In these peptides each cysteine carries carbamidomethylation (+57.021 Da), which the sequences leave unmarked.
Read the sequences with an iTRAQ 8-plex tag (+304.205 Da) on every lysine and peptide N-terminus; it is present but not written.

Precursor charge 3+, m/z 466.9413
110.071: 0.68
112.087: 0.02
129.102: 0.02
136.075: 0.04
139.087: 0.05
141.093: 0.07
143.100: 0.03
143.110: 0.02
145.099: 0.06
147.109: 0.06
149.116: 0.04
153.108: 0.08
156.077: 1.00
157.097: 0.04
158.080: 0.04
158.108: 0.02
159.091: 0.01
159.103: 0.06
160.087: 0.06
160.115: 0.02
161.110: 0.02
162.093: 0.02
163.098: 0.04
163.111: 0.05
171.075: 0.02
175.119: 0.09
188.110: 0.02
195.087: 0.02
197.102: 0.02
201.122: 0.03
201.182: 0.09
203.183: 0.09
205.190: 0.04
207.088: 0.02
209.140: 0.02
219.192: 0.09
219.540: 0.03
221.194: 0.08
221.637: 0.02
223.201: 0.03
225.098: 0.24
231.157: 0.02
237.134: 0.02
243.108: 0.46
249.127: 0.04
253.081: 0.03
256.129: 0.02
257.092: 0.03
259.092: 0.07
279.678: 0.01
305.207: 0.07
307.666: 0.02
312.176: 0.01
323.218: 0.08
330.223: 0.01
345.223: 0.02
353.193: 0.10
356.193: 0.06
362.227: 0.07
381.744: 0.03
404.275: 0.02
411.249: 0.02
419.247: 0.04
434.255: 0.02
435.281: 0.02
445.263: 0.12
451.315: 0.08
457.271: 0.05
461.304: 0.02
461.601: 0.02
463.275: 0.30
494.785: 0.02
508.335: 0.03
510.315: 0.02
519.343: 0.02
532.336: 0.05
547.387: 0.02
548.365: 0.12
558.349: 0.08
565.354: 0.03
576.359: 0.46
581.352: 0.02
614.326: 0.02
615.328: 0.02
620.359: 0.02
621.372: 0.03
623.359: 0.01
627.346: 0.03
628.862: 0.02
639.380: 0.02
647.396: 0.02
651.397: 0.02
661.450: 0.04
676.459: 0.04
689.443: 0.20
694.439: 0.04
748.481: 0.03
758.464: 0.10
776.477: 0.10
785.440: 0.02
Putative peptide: REDLAVHVR (60%)
Measured neutral mass: 1397.802 Da
Peak assignments:
110.071,immonium H
112.087,immonium R-17
175.119,y1
231.157,b1^2
353.193,b3^2
411.249,y3
445.263,b5^2
494.785,b6^2
510.315,y4
581.352,y5
694.439,y6

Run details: Organism(s): Penaeus vannamei. Sample details: material: hepatopancreas; treatment: white spot syndrome virus infection; time: 12 h post infection. The digestion used trypsin. Analysis was carried out on Q Exactive HF.